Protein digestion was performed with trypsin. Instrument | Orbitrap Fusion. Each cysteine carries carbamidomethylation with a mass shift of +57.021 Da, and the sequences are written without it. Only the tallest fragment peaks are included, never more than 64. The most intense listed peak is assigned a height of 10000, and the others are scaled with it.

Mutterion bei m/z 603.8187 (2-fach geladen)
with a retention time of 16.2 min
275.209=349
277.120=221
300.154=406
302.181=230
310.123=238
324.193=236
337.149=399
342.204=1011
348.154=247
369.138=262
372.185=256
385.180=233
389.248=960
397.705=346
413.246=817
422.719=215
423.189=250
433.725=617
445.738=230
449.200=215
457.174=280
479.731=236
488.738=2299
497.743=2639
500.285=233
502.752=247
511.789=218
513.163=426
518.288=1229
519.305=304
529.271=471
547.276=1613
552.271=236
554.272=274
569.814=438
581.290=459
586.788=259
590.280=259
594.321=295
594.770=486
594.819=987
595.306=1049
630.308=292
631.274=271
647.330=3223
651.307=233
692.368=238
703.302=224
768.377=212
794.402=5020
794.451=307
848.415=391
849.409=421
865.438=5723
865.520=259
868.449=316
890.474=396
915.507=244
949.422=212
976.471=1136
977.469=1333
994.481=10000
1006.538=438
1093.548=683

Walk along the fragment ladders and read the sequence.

The precursor's neutral mass is 1205.623 Da, given m/z 603.8187 and charge 2+.

y series, read from the C-terminus, starting from water plus a proton (19.018):
y2 275.209: +256.191 = possibly K + K
y3 389.248: +114.039 = N
y4 518.288: +129.040 = E
y5 647.330: +129.042 = E
y6 794.402: +147.072 = F
y7 865.438: +71.036 = A
y8 994.481: +129.043 = E
y9 1093.548: +99.067 = V
From the end of the y ladder to the whole peptide (MH+): 113.08 = L/I

Reading, N- to C-terminus: LVEAFEEN[256.191] (unresolved stretches are given as masses). Mass does not tell L from I, so L stands for either.

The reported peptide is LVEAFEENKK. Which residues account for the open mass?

The gap of 256.191 is KK, calculated 256.190.
Peptide mass: 1205.629 Da (calculated).

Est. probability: 0.99
Peaks accounted for: 275.209 -> y2, 389.248 -> y3, 518.288 -> y4, 647.330 -> y5, 794.402 -> y6, 397.705 -> y6++, 865.438 -> y7, 994.481 -> y8, 497.743 -> y8++, 1093.548 -> y9, 547.276 -> y9++, 342.204 -> b3, 500.285 -> y4-H2O, 630.308 -> y5-NH3, 848.415 -> y7-NH3, 976.471 -> y8-H2O, 488.738 -> y8-H2O++, 324.193 -> b3-H2O, 594.819 -> precursor-H2O++, 595.306 -> precursor-NH3++, 300.154 -> VEA internal, 348.154 -> EAF internal, 372.185 -> ENK internal, 977.469 -> y8-H2O iso1